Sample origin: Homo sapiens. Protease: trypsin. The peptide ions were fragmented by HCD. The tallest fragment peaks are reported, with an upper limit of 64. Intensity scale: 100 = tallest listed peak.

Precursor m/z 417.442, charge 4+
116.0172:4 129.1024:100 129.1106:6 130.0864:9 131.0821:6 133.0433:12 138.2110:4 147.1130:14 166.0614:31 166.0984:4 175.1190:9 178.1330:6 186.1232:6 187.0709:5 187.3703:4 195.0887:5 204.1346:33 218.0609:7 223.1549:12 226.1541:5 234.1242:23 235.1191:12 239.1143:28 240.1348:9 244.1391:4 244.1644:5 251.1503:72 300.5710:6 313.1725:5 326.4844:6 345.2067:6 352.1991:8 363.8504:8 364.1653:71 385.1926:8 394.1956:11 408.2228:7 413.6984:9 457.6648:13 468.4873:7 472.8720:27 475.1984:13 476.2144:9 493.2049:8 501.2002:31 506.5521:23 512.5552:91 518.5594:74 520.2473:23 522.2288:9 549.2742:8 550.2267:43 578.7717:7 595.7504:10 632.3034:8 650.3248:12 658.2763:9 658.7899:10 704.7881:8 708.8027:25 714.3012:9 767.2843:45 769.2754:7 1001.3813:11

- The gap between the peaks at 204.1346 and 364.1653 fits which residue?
  Delta = 160.0307; match: cysteine (C) with carbamidomethylation (residue mass 160.0306).

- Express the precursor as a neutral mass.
  Multiplying (m/z − 1.00728) by 4 gives a neutral mass of 1665.739 Da.

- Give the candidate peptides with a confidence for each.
  IHTGEKPHGC[Carbamidomethyl]GEC[Carbamidomethyl]GK 99%

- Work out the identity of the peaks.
  y1-H2O 129.1024, y1-NH3 130.0864, imm. C(cam) 133.0433, y1 147.1130, y2-H2O 186.1232, internal-GE 187.0709, internal-HG 195.0887, y2 204.1346, internal-GC[Carbamidomethyl] 218.0609, a2 223.1549, internal-KP 226.1541, internal-PH 235.1191, internal-HT 239.1143, b2 251.1503, b3 352.1991, y3 364.1653, y13^3 472.8720, y4-H2O 475.1984, y4 493.2049, y9^2 501.2002, y14^3 518.5594, b5-H2O 520.2473, y5 550.2267, b11-H2O^2 578.7717, y12^2 658.2763, y13^2 708.8027, y7 767.2843, y9 1001.3813

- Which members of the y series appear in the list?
  y1, y2, y3, y4, y5, y7, y9, y12, y13 and y14.

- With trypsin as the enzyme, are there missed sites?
  Missed sites: 0.

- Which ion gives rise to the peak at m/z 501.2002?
  The m/z 501.2002 peak is y9^2, meaning the last 9 residues (PHGCGECGK), charge 2+.